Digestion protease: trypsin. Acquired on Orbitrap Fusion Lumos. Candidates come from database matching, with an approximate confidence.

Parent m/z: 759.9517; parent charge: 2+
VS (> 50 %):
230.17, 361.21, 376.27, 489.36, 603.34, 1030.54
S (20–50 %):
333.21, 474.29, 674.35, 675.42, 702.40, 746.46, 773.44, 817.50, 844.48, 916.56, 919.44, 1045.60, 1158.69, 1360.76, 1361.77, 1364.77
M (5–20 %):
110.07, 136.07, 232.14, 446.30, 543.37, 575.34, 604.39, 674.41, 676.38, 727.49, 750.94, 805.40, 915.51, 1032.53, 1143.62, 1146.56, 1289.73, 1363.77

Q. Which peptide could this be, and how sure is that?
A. [+229.1629]-MLEVAAADIK[+229.1629] (confidence 99%)

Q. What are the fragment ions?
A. y2 at 489.36 | b3 at 603.34 | tag ion at 230.17 | b8 at 1030.54 | y1 at 376.27 | b1 at 361.21 | b5 at 773.44 | b4 at 702.40 | y6 at 817.50 | b6 at 844.48 | b2 at 474.29 | y5 at 746.46 | y7 at 916.56 | y8 at 1045.60 | y9 at 1158.69 | y4 at 675.42 | a1 at 333.21 | b7 at 915.51 | y3 at 604.39 | b9 at 1143.62 | a3 at 575.34 | prec-H2O^2 at 750.94 | a4 at 674.41 | a2 at 446.30

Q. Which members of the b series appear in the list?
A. b1, b2, b3, b4, b5, b6, b7, b8 and b9.

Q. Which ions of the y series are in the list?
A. y1, y2, y3, y4, y5, y6, y7, y8 and y9.

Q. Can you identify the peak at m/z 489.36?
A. Assignment for m/z 489.36: y2, i.e. the last 2 residues (IK), charge 1+.

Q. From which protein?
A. Cytosolic non-specific dipeptidase (CNDP2, A0ABI7X4T6), residues 44 to 53.